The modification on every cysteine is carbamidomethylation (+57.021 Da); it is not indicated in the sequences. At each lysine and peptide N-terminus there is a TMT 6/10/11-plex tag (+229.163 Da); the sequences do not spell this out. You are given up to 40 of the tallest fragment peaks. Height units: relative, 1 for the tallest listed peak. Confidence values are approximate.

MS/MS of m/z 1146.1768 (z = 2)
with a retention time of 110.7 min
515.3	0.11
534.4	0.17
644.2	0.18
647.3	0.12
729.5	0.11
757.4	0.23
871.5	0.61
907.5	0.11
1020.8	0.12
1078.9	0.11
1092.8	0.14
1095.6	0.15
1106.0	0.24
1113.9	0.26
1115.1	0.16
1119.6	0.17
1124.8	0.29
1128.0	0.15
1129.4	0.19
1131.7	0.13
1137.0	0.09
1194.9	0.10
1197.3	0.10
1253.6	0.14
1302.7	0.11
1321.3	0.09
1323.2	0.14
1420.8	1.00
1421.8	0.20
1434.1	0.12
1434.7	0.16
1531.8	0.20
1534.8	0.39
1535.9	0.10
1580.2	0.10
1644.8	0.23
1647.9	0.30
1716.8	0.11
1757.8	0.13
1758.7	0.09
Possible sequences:
- TLAQ[+0.9840]LNPESSLFIIASK (confidence 85%)
- TLAQLN[+0.9840]PESSLFIIASK (confidence 15%)
Modified residues: deamidation on Q4
Calculated mass: 2290.3190 Da
Bond coverage: 10 of 16
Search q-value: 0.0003
From protein: Glucose-6-phosphate isomerase (GPI, P06744)
Organism: Homo sapiens
Precursor neutral mass: 2290.339 Da
Ions assigned (best match): b3 = 515.3 | y3 = 534.4 | b4 = 644.2 | y4 = 647.3 | a5 = 729.5 | b5 = 757.4 | b6 = 871.5 | y6 = 907.5 | y7 = 1020.8 | parent-H2O++ = 1137.0 | y9 = 1194.9 | b10-H2O = 1253.6 | y11 = 1420.8 | y11 M+1 = 1421.8 | b12 = 1531.8 | y12 = 1534.8 | y12 M+1 = 1535.9 | b13 = 1644.8 | y13 = 1647.9 | b14 = 1757.8 | b14 M+1 = 1758.7

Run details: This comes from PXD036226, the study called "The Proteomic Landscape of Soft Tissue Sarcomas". The specimen is from Homo sapiens. Sample conditions: material: formalin-fixed paraffin-embedded tumour tissue; clinical group: soft tissue sarcoma; mixed: 10 sarcoma patient samples plus pooled reference; fraction: high-pH fraction 04. Digestion was done with trypsin. Spectra from Orbitrap Fusion Lumos, fragmentation method CID. Expect fragment mass errors of up to 0.5 m/z.